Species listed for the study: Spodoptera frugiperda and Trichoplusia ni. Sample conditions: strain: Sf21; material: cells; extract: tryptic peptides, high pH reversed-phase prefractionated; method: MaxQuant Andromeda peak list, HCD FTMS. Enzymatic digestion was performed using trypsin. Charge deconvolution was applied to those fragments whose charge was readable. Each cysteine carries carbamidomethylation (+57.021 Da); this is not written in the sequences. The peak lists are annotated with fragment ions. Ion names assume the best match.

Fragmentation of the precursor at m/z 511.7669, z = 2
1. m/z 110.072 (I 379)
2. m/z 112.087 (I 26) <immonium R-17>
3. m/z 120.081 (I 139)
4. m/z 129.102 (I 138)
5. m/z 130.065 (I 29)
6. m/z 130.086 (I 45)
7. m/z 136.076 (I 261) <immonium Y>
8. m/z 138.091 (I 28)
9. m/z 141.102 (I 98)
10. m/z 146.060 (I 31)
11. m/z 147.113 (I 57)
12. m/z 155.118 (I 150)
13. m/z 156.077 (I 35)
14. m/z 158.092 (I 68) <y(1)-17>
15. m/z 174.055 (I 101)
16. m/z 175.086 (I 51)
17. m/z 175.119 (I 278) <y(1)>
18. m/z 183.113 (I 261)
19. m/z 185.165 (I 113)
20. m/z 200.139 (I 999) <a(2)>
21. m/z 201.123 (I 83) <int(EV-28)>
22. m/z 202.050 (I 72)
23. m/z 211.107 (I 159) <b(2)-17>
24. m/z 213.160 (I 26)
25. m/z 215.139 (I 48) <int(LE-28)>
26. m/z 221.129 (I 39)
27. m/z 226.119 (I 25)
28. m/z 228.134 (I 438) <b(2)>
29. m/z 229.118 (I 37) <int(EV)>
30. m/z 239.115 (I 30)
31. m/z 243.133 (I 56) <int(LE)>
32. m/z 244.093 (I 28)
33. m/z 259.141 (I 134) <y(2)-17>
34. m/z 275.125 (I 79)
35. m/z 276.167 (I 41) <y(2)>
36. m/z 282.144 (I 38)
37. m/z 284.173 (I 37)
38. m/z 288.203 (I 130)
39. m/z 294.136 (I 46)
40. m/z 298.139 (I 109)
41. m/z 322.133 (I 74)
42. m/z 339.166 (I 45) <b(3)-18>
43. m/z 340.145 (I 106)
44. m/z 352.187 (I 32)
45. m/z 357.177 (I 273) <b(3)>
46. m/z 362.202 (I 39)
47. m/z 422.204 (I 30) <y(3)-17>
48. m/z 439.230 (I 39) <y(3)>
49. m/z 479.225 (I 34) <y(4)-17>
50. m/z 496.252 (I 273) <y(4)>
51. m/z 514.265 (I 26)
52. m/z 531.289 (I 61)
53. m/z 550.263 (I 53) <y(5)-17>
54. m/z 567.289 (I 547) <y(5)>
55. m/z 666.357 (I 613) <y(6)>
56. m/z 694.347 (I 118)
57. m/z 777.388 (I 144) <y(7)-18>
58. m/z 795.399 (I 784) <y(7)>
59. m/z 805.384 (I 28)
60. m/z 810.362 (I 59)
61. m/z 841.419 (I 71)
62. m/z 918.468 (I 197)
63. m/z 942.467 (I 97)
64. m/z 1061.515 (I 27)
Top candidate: NLEVAGYTR (prob. 99%)
Molecular formula: C44H71N13O15
Calculated mass: 1021.5193 Da
Precursor error: -0.0 ppm
Precursor neutral mass: 1021.519 Da
Stretches of unproven order: N1-L2